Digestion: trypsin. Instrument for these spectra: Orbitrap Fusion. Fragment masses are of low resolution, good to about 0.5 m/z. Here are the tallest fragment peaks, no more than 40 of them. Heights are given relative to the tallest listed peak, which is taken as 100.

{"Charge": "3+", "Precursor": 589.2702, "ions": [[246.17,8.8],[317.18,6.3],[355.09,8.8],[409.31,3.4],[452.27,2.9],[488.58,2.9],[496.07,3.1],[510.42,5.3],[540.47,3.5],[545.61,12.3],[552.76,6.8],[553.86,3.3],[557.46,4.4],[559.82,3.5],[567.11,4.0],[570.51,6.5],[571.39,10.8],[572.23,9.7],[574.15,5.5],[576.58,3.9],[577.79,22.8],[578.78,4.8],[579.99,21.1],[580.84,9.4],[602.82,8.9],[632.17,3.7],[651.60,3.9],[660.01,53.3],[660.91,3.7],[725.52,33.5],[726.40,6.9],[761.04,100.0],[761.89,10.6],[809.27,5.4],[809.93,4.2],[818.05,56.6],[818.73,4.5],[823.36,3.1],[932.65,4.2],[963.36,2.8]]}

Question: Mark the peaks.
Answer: 932.65: y8+, 510.42: y9++ +S, 602.82: y11++ +NA, 660.01: y12++ +N, 725.52: y13++ +M, 761.04: y14++ +A, 818.05: y15++ +N, 246.17: b2+ +MN, 317.18: b3+ +A

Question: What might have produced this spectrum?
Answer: MNAMNNASDNASELKR
Confidence: 0.99
Other possibilities: none